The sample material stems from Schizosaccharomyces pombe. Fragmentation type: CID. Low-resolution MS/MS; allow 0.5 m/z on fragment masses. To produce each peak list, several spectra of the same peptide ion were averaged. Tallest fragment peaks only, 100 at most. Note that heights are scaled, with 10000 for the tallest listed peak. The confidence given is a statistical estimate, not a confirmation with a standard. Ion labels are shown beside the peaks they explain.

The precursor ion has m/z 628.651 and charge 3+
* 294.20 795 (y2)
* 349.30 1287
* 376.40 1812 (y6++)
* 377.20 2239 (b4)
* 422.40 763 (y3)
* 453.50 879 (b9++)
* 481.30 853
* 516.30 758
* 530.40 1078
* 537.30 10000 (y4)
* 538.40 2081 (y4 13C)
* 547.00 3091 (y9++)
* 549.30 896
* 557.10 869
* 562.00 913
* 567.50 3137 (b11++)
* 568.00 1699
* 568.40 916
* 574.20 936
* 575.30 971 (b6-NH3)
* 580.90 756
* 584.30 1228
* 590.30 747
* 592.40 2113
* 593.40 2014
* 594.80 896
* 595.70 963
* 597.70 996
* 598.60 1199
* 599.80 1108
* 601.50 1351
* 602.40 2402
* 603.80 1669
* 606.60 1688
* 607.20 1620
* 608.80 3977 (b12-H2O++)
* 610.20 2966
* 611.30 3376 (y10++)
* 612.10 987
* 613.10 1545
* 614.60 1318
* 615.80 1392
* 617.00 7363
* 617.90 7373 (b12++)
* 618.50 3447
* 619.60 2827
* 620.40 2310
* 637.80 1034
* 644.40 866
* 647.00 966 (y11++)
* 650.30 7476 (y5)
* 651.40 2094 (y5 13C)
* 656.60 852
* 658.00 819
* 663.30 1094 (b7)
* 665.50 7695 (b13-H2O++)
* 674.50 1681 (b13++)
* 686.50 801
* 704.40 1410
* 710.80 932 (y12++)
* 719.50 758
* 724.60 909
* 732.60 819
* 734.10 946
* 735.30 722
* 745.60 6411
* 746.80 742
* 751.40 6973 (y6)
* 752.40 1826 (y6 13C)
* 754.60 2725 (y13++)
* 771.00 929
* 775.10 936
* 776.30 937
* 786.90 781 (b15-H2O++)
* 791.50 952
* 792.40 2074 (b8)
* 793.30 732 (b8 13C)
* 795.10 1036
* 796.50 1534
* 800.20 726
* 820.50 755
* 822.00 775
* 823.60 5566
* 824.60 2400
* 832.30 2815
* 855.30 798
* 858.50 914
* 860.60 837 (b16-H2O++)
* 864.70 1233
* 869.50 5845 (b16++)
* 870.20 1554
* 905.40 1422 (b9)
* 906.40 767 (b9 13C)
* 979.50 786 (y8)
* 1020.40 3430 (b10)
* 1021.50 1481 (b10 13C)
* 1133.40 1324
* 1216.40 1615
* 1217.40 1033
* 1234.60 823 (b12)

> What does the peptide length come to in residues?
Its length is 17 residues.

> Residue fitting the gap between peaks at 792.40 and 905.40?
The difference is 113.00, which corresponds to leucine or isoleucine (L/I), residue mass 113.08.

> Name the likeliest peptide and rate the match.
GYGVSQAELDLTLDQFK
Confidence: confident, 99%

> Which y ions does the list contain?
y2, y3, y4, y5, y6, y8, y9, y10, y11, y12 and y13.

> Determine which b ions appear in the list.
b4, b7, b8, b9, b10, b11, b12, b13 and b16.

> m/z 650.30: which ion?
Identity of m/z 650.30: y5 - the last 5 residues (LDQFK), charge 1+.

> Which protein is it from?
DNA-directed RNA polymerases I, II, and III subunit RPABC1 (rpb5, Q09191), residues 26 to 42.